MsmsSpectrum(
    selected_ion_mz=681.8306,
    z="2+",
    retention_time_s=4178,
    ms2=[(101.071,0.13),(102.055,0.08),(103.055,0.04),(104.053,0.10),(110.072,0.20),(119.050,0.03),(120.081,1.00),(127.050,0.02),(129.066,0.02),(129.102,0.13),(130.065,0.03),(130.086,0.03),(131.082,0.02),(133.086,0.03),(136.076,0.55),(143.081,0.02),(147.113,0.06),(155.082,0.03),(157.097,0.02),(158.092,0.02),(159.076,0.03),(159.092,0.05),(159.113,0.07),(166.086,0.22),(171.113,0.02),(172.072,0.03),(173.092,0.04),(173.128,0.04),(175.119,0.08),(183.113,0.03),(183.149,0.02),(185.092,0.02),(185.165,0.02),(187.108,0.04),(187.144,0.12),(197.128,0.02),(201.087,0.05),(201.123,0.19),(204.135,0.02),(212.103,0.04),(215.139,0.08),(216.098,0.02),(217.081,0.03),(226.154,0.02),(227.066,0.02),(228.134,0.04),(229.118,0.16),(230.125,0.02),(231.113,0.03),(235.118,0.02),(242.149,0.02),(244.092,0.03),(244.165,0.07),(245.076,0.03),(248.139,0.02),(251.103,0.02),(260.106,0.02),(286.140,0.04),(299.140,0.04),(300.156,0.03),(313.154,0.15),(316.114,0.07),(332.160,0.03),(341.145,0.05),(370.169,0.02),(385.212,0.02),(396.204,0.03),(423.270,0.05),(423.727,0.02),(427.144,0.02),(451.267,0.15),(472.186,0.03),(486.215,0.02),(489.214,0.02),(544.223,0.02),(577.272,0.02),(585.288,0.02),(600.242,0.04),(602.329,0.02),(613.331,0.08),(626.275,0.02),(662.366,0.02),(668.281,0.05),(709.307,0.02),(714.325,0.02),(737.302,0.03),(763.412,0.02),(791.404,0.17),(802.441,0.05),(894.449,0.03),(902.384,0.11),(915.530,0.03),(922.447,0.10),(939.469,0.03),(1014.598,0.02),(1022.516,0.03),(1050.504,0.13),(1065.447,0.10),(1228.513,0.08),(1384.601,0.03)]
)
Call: TIVHPNEMQFF
How sure: 99%
Lower-ranked matches: -
Modified residues: none
Elemental formula: C63H91N15O17S
Monoisotopic mass: 1361.6438 Da
Error: +2.1 ppm
Matched intensity: 46%
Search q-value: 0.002
Neutral mass: 1361.647 Da
Termini: one end was not made by the enzyme
Order not fixed by the main ion series: T1-I2, V3-H4, P5-N6
Identified fragments: 120.08 imm F | 166.09 y1 | 110.07 imm H | 791.40 b7 | 313.15 y2 | 451.27 b4 | 101.07 imm Q | 1050.50 b9 | 187.14 a2 | 922.45 b8 | 104.05 imm M | 215.14 b2 | 102.06 imm E | 341.15 int PNE | 423.27 a4 | 600.24 int PNEMQ | 1022.52 a9 | 894.45 a8 | 472.19 int PNEM | 396.20 b7^2+ | 197.13 b2-H2O | 763.41 a7 | 662.37 b6

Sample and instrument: The sample under study is from Drosophila melanogaster. For digestion, trypsin was used. Which instrument and fragmentation? Q Exactive and HCD.